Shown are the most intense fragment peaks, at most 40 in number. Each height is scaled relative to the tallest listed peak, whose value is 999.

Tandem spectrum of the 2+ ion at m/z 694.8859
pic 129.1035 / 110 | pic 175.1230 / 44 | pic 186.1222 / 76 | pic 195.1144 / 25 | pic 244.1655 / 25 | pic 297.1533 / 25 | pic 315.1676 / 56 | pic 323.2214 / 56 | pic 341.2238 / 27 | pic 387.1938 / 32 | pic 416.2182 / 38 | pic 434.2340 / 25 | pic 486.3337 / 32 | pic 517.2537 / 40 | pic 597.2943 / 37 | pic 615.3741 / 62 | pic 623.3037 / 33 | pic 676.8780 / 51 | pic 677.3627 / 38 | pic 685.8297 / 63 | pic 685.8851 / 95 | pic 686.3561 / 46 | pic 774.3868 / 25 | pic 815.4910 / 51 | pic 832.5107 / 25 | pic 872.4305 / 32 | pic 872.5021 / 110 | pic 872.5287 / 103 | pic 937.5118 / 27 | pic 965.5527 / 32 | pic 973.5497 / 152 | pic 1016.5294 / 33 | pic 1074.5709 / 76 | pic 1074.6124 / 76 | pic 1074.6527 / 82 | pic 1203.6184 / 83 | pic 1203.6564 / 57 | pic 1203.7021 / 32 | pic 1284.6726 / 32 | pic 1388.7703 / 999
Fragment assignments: 186.1222 (b2), 297.1533 (b3-H2O), 315.1676 (b3), 416.2182 (b4), 486.3337 (y4), 517.2537 (b5), 615.3741 (y5), 685.8851 (precursor-H2O²⁺), 774.3868 (b8), 815.4910 (y7), 872.5287 (y8), 973.5497 (y9), 1016.5294 (b10), 1074.6124 (y10), 1203.6564 (y11), 1388.7703 (precursor)
Leading candidate: GKETTGSIELVVR - 0.99
Mods: none; Elemental formula: C59H105N17O21; Theoretical neutral mass: 1387.7671 Da; Precursor error: -7.1 ppm; Share of listed intensity explained: 63%; Bond coverage: 8 of 12; Protein: C2 domain-containing protein (T265_03596, A0A074ZR69); Position in protein: 114-126

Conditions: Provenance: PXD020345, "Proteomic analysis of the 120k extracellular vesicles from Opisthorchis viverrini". The sample is from Opisthorchis viverrini. The digestion used trypsin. What were the spectra measured on? TripleTOF 6600.